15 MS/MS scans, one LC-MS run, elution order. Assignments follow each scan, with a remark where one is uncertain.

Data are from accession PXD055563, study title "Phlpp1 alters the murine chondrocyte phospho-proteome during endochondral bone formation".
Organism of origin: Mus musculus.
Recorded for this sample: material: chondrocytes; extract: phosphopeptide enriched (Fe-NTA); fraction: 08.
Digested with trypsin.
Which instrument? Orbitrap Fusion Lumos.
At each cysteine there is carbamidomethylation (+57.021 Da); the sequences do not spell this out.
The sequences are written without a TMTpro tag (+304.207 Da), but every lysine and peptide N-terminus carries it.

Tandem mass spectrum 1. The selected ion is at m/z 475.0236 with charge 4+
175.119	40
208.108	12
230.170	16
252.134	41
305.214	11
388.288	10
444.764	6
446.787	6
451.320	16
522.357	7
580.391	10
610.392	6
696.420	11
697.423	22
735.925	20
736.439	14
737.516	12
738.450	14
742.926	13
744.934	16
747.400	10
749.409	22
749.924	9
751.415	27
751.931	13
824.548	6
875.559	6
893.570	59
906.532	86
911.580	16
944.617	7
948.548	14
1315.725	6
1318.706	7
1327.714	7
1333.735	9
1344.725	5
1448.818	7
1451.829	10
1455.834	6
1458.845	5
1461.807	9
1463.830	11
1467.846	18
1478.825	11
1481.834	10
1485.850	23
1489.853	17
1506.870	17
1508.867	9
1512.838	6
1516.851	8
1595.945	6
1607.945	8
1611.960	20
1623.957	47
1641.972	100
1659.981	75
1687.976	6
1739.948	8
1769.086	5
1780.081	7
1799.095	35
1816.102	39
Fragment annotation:
ion	m/z
y1	175.12
y5	906.53
b1	737.52
b2	824.55
b6	1607.95
y5-18^2	444.76
b3-98	893.57
cleaved tag	305.21
Top candidate: KSS[Phospho]PSKDR
ID confidence: 75%
Other contenders: KSSPS[Phospho]KDR [20%]

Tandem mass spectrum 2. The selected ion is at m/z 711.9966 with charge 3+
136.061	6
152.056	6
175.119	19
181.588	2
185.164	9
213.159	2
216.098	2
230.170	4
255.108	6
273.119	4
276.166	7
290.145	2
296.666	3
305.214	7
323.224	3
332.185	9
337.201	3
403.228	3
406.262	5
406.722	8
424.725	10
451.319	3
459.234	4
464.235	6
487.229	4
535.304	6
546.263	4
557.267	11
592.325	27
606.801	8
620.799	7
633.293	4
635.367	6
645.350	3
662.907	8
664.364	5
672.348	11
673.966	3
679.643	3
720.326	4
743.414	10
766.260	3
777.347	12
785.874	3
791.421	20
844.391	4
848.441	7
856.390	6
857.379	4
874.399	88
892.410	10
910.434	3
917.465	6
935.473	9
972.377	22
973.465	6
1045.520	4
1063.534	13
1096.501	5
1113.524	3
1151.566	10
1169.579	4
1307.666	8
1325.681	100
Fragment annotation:
ion	m/z
y1	175.12
y2	276.17
y9	972.38
b1	406.26
b2	535.30
b3	592.33
b5	791.42
b6	848.44
b7	935.47
b8	1063.53
y4-98	459.23
y5-98	546.26
y6-98	633.29
y7-98	720.33
y8-98	777.35
y9-98	874.40
y10-98	973.47
b4-18	645.35
b7-18	917.47
b8-18	1045.52
SQ internal	216.10
QGS-18 internal	255.11
QGS internal	273.12
cleaved tag	305.21
Top candidate: TEGAQGSQVPGSSSNS[Phospho]TR
ID confidence: 80%
Other contenders: TEGAQGSQVPGSSS[Phospho]NSTR [10%]

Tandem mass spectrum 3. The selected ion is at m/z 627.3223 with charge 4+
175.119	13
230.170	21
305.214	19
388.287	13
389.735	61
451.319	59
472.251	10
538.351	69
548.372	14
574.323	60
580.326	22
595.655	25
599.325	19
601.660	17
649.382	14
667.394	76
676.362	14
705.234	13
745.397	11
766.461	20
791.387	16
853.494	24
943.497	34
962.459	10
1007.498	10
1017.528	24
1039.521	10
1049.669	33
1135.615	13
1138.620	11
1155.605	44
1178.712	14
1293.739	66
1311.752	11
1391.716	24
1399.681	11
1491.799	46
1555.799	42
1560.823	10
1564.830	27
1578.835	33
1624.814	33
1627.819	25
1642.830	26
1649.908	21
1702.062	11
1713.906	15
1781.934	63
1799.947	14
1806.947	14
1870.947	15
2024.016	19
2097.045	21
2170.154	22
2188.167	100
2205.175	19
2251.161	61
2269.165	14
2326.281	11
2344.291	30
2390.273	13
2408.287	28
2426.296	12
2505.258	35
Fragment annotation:
ion	m/z
y1	451.32
y2	538.35
y3	667.39
y4	766.46
y5	853.49
b4^2	574.32
b6	1391.72
y3-18	649.38
b4-98	1049.67
b5-98	1178.71
b6-98	1293.74
b8-98	1555.80
b9-98	1642.83
b11-98	1870.95
cleaved tag	305.21
Top candidate: RSKS[Phospho]EDM[Oxidation]DSVESK
ID confidence: 65%
Other contenders: RS[Phospho]KSEDM[Oxidation]DSVESK [30%]

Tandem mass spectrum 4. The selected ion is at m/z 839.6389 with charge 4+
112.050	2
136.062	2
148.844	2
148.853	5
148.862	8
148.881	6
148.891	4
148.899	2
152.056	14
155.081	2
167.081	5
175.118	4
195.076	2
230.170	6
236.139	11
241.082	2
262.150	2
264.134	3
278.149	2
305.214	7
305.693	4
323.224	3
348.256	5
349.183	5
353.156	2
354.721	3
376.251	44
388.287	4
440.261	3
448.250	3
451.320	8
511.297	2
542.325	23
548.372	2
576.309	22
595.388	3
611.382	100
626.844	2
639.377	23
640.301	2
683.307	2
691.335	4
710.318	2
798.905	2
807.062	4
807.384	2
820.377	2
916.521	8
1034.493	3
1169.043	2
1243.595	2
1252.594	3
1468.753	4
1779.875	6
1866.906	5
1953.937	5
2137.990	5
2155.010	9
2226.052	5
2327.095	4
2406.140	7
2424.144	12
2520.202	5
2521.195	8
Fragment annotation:
ion	m/z
y1	175.12
y2	262.15
y3	349.18
y4	448.25
y6	576.31
y7	691.34
y8	820.38
y9^2	626.84
y11	1468.75
y12^2	798.91
b1	376.25
b3	640.30
y14-98	1779.88
y15-98	1866.91
y16-98	1953.94
y17-98^2	1034.49
y18-98	2155.01
y19-98	2226.05
y20-98	2327.10
y21-98	2424.14
y22-98	2521.20
b3-98	542.33
b4-98	639.38
a1	348.26
cleaved tag	305.21
Top candidate: APS[Phospho]PPPTASNSSNS[Phospho]QSEKEDGAVSSR
ID confidence: 75%
Other contenders: APS[Phospho]PPPTASNSS[Phospho]NSQSEKEDGAVSSR [20%]

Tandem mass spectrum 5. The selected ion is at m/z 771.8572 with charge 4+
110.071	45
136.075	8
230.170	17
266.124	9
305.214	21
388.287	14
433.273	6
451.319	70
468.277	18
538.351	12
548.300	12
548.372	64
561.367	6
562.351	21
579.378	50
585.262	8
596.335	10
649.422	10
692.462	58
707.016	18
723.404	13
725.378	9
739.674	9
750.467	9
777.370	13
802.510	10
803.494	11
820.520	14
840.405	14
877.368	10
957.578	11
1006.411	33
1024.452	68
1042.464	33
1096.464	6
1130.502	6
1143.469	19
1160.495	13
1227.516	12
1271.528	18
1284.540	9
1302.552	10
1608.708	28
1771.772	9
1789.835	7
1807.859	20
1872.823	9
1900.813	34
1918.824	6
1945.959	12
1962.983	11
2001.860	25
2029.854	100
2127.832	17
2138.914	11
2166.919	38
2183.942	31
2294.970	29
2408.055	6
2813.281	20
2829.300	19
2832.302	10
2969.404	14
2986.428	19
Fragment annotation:
ion	m/z
y1	451.32
y2	579.38
y3	692.46
y4	820.52
y5	957.58
b1	468.28
b2	596.34
b3	725.38
b4	840.41
b6	1042.46
b14	2127.83
y2-18	561.37
y2-17	562.35
y4-18	802.51
y4-17	803.49
b6-18	1024.45
b11-98	1608.71
b12-98	1771.77
b13-98	1900.81
b14-98	2029.85
b15-98	2166.92
b16-98	2294.97
b17-98	2408.06
HQ internal	266.12
imm. H	110.07
imm. Y	136.08
cleaved tag	305.21
Top candidate: YQEDSDPERS[Phospho]DYEEHQLQK
ID confidence: 70%
Other contenders: YQEDS[Phospho]DPERSDYEEHQLQK [30%]

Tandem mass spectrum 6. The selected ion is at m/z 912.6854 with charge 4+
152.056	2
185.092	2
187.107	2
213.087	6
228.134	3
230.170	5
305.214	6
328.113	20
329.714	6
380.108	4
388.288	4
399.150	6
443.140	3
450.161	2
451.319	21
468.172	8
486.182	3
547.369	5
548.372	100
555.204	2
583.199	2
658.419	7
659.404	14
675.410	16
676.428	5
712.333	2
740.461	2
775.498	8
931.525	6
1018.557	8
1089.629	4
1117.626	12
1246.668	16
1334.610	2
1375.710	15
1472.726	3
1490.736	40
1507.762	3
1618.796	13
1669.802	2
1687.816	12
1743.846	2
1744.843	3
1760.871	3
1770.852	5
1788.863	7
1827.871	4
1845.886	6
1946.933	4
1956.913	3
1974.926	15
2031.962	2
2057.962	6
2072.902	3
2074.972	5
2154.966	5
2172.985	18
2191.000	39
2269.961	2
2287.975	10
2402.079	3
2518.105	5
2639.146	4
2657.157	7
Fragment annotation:
ion	m/z
y1	451.32
y2	548.37
y3	676.43
y4	775.50
b3	675.41
b5	931.53
b6	1018.56
b7	1117.63
b8	1246.67
b9	1375.71
b10	1490.74
b11	1618.80
b15	2072.90
y3-18	658.42
y3-17	659.40
y14-17	1744.84
b10-18	1472.73
b12-98	1687.82
b13-98	1788.86
b14-98	1845.89
b15-98	1974.93
b17-98	2191.00
b20-98	2518.11
a7	1089.63
DP-28 internal	185.09
SV internal	187.11
DP internal	213.09
VQ internal	228.13
DPD internal	328.11
PDDA internal	399.15
DPDD internal	443.14
PDDAS internal	486.18
cleaved tag	305.21
Top candidate: RVDQQSVEEDQS[Phospho]TGETDPDDASVVQPK
ID confidence: 85%
Other contenders: RVDQQSVEEDQST[Phospho]GETDPDDASVVQPK [15%]
Molecular formula: C135[13C]14H242N37[15N]4O62P
Calculated mass: 3646.7133 Da

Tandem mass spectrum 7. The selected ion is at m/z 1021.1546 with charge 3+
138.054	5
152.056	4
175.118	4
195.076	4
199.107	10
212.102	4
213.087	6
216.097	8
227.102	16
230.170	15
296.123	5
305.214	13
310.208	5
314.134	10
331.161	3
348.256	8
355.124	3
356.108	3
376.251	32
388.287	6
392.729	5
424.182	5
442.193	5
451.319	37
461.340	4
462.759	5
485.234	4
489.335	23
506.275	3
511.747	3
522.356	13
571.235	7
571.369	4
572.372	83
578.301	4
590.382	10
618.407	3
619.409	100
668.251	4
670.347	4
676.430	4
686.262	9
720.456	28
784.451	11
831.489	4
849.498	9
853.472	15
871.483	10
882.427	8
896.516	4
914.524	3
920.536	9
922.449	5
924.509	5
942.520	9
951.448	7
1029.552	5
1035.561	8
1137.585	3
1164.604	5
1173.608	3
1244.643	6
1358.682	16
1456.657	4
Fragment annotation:
ion	m/z
y1	451.32
y2	522.36
y3	619.41
y3^2	310.21
y4	720.46
y5	849.50
y6	920.54
y7	1035.56
y8	1164.60
b1	376.25
b2	489.34
b3	670.35
b5	882.43
b12	1456.66
y5-18	831.49
b3-98	572.37
b5-98	784.45
b6-98	871.48
b6-18	951.45
b7-98	942.52
b8-98	1029.55
b10-98	1173.61
b11-98	1244.64
b12-98	1358.68
a1	348.26
a2	461.34
TP internal	199.11
NP internal	212.10
PD internal	213.09
SQ internal	216.10
PE internal	227.10
PES-18 internal	296.12
PES internal	314.13
PESQ internal	442.19
PESQE internal	571.24
PESQED internal	686.26
cleaved tag	305.21
Top candidate: ALT[Phospho]PDSASSGANPESQEDAETPAK
ID confidence: 99%
Other contenders: none in contention
Molecular formula: C112[13C]14H204N29[15N]4O52P
Calculated mass: 3060.4422 Da

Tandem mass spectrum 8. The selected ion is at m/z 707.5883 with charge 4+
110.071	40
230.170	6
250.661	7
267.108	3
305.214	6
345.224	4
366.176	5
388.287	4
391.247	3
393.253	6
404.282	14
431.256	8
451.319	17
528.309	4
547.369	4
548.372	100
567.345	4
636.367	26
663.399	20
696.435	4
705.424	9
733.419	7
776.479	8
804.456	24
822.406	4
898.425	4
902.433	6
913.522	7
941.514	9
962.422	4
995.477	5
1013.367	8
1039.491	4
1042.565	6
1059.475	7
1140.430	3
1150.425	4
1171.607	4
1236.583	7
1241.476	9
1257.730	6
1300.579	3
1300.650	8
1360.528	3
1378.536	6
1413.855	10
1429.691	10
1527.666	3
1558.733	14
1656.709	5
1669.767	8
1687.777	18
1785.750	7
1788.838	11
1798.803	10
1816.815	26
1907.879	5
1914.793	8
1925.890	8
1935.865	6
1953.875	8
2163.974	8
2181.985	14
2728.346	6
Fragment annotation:
ion	m/z
y1	451.32
y2	548.37
y3	663.40
y4	776.48
y12	1788.84
y13	1925.89
b1	404.28
b2	567.35
b5	902.43
b6	1039.49
b10	1527.67
b11	1656.71
b12	1785.75
b13	1914.79
y13-18	1907.88
b3-98	636.37
b4-98	733.42
b5-98	804.46
b6-98	941.51
b13-98	1816.82
b14-98	1953.88
b16-98	2181.99
EH internal	267.11
HLD internal	366.18
imm. H	110.07
cleaved tag	305.21
Top candidate: VYS[Phospho]PAHTEEEEEEHLDPK
ID confidence: 99%
Other contenders: none in contention
Molecular formula: C108[13C]14H186N25[15N]4O45P
Calculated mass: 2826.3246 Da

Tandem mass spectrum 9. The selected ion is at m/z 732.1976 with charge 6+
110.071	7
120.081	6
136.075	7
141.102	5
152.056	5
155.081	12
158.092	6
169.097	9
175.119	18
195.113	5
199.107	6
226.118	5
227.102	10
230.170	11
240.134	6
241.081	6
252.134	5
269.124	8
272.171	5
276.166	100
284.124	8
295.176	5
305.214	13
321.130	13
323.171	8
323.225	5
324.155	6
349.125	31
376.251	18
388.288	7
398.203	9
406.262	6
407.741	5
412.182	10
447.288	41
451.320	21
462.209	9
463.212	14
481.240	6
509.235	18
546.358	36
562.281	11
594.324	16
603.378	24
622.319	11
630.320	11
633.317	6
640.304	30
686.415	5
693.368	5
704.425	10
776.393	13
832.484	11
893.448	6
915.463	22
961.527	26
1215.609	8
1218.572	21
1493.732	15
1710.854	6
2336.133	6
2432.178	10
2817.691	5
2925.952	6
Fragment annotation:
ion	m/z
y1	175.12
y2	276.17
y6	630.32
y8	915.46
y14	1493.73
b1	376.25
b2	447.29
b3	546.36
b4	603.38
b5	704.43
b6	832.48
b7	961.53
y1-17	158.09
b5-18	686.42
PA-28 internal	141.10
PG internal	155.08
PA internal	169.10
PP internal	195.11
PT internal	199.11
GPA internal	226.12
EP internal	227.10
PAA internal	240.13
PGP internal	252.13
PEG internal	284.12
PGPA internal	323.17
EPP internal	324.16
PEGQ internal	412.18
PPEGQ internal	509.24
PPEGQL internal	622.32
cleaved tag	305.21
Top candidate: AAVGTQEPPEGQLPGPAAEEAPGRLS[Phospho]PPTAPDERPAADTR
ID confidence: 90%
Other contenders: none in contention
Molecular formula: C178[13C]7H297N52[15N]2O67P
Calculated mass: 4387.1406 Da

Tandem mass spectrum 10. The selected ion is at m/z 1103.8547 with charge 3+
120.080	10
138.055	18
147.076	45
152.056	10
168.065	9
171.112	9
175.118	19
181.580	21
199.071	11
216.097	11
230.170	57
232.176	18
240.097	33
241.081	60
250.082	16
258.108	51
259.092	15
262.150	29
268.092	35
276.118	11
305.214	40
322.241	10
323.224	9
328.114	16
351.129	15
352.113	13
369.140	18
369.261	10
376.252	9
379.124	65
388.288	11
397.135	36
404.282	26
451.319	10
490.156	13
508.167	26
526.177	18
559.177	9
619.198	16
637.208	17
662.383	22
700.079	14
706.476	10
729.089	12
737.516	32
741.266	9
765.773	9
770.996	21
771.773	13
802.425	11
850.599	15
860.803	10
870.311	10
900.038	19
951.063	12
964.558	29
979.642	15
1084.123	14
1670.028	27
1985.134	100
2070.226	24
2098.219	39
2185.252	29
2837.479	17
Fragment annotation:
ion	m/z
y1	147.08
y2	276.12
b1	737.52
b1^2	369.26
b2	850.60
b3	979.64
b4^2	706.48
b5^2	771.00
b6	1670.03
b7^2	900.04
b8^2	964.56
b9	1985.13
b10	2098.22
y2-18	258.11
y2-17	259.09
b11-98^2	1084.12
a10	2070.23
cleaved tag	305.21
Top candidate: KLEKEEEEGIS[Phospho]QESS[Phospho]EEEQ
ID confidence: 45%
Other contenders: KLEKEEEEGIS[Phospho]QES[Phospho]SEEEQ [35%]; KLEKEEEEGISQES[Phospho]S[Phospho]EEEQ [15%]

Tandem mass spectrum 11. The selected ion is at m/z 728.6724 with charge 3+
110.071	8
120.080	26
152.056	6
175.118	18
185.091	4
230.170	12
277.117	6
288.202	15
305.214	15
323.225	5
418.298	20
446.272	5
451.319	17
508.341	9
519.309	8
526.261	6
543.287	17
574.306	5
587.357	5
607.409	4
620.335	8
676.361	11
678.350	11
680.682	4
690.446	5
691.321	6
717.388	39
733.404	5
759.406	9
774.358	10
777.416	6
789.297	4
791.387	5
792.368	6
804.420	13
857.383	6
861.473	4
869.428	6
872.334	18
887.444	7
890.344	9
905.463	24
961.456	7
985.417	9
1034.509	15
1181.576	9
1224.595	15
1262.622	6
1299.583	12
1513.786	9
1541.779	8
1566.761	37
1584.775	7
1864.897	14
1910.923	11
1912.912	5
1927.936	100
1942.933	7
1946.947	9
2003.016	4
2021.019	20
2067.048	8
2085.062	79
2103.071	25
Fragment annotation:
ion	m/z
y1	175.12
y4	446.27
y6	620.34
y7	717.39
y8	804.42
y9	905.46
y10	1034.51
y11	1181.58
b4	789.30
b5	890.34
b4-98	691.32
b5-98	792.37
b5-18	872.33
b6-18	985.42
imm. F	120.08
cleaved tag	305.21
Top candidate: SDS[Phospho]DTLFETSPSSVATR
ID confidence: 60%
Other contenders: S[Phospho]DSDTLFETSPSSVATR [35%]

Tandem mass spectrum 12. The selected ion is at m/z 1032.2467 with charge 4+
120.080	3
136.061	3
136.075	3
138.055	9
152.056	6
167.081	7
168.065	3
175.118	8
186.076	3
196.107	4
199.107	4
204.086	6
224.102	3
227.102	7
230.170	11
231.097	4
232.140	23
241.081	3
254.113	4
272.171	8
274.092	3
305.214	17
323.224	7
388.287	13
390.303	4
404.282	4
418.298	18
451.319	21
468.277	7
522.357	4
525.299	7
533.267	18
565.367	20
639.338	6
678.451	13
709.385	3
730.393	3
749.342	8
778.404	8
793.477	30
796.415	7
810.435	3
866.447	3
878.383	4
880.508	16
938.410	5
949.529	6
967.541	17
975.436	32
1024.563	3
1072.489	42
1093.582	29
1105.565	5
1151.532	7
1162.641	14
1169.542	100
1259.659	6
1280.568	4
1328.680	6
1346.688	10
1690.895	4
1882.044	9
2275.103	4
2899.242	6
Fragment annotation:
ion	m/z
y1	175.12
y2	232.14
y5	533.27
y7	749.34
y8	878.38
y9	975.44
y10	1072.49
y11	1169.54
b1	418.30
b2	565.37
b3	678.45
b4	793.48
b5	880.51
b6	967.54
b7	1024.56
y11-18	1151.53
y12-18	1280.57
b6-18	949.53
b8-98	1093.58
b14-98	1690.90
a1	390.30
EP-28 internal	199.11
EP internal	227.10
TE internal	231.10
M[Oxidation]KE internal	709.39
ETM[Oxidation]K internal	810.44
imm. F	120.08
cleaved tag	305.21
Top candidate: LFLDSSGS[Phospho]PSSLNVTEETM[Oxidation]KEPPPETDSVDGR
ID confidence: 90%
Other contenders: none in contention
Molecular formula: C160[13C]14H280N39[15N]4O67PS
Calculated mass: 4124.9634 Da

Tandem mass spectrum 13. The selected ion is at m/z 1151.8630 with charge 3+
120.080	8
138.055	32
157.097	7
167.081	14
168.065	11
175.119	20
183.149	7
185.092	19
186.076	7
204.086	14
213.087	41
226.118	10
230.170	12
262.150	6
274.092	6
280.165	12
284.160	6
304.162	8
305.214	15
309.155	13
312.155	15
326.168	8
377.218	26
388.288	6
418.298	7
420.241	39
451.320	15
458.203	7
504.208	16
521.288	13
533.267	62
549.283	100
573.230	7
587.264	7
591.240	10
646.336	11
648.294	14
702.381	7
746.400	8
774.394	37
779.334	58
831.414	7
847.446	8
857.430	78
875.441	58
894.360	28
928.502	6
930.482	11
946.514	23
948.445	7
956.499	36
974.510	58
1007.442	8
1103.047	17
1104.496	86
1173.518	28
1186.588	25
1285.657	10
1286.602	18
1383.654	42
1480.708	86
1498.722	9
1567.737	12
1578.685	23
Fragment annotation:
ion	m/z
y1	175.12
y2	304.16
y4	533.27
y5	648.29
y6	779.33
y7	894.36
y8	1007.44
y9	1104.50
y13	1578.69
b1	420.24
b2	549.28
b3	646.34
b4	774.39
b5	875.44
b6	974.51
b8	1186.59
b9	1285.66
y10-98	1173.52
y10-98^2	587.26
y11-98	1286.60
y12-98	1383.65
y13-98	1480.71
y14-98	1567.74
b5-18	857.43
b6-18	956.50
a2	521.29
a4	746.40
a5	847.45
a6	946.51
PS-28 internal	157.10
PS-18 internal	167.08
PS internal	185.09
PD internal	213.09
PQ internal	226.12
VPS internal	284.16
VPD internal	312.16
PID internal	326.17
PSFGD internal	504.21
PSFGDS internal	591.24
imm. F	120.08
cleaved tag	305.21
Top candidate: DEPQTVPDVPSFGDSPPLS[Phospho]PIDMDTQER
ID confidence: 99%
Other contenders: none in contention
Molecular formula: C139[13C]7H227N34[15N]2O56PS
Calculated mass: 3452.5656 Da

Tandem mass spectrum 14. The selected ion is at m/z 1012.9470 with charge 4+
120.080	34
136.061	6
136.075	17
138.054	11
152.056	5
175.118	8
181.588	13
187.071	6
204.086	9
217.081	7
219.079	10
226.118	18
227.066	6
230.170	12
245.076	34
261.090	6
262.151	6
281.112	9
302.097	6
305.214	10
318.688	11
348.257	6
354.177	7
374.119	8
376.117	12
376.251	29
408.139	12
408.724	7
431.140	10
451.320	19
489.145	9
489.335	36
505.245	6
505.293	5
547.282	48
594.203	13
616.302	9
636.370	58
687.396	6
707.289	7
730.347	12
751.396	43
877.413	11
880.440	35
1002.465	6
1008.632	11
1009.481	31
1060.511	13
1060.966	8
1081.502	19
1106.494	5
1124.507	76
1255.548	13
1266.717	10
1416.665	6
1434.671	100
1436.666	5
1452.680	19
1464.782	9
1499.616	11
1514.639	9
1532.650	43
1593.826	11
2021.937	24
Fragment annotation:
ion	m/z
y1	175.12
y2	262.15
y5	547.28
y13	1532.65
b1	376.25
b2	489.34
b3	636.37
b4	751.40
b5	880.44
b6	1009.48
b7	1124.51
b8	1255.55
b10	1499.62
y6-98	616.30
y7-98	730.35
y8-98	877.41
y10-98	1081.50
y13-98	1434.67
y13-18	1514.64
b4-64	687.40
b7-64	1060.51
b7-18	1106.49
a1	348.26
DA internal	187.07
DE-28 internal	217.08
PQ internal	226.12
DE-18 internal	227.07
DE internal	245.08
ME internal	261.09
DAD internal	302.10
PQQ internal	354.18
DEE internal	374.12
EDM internal	376.12
DEY internal	408.14
DADE internal	431.14
DEED internal	489.15
imm. F	120.08
imm. Y	136.08
cleaved tag	305.21
Top candidate: ALM[Oxidation]DEEDMEDVVDADEYLIPQQGFFNS[Phospho]PSTSR
ID confidence: 99%
Other contenders: none in contention
Molecular formula: C164[13C]7H260N39[15N]2O66PS2
Calculated mass: 4047.7604 Da

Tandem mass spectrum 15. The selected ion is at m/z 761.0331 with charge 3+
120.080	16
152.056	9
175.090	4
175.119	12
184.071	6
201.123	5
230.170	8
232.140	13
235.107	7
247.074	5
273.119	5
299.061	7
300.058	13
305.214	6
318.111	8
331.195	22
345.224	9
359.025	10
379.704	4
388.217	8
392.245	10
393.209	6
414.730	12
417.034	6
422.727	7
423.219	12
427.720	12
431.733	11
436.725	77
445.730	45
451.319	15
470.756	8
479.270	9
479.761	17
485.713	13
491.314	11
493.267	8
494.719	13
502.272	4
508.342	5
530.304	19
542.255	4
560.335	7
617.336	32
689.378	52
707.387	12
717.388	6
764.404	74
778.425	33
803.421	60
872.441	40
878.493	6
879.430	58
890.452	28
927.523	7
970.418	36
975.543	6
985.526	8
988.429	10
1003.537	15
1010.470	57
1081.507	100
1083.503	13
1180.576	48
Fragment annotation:
ion	m/z
y1	175.12
y2	232.14
y3	345.22
y5	530.30
y6	617.34
y7	764.40
y8	879.43
y9	1010.47
y10	1081.51
y11	1180.58
b1	392.25
b2	491.31
b6	988.43
b3-98	560.34
b4-98	689.38
b5-98	803.42
b6-98	890.45
b6-18	970.42
b7-98	1003.54
b7-18	1083.50
SL internal	201.12
FS internal	235.11
MD internal	247.07
SGQ internal	273.12
AMD internal	318.11
imm. F	120.08
cleaved tag	305.21
Top candidate: SVS[Phospho]ENSLVAMDFSGQIGR
ID confidence: 99%
Other contenders: none in contention
Molecular formula: C87[13C]7H155N24[15N]2O35PS
Calculated mass: 2280.0782 Da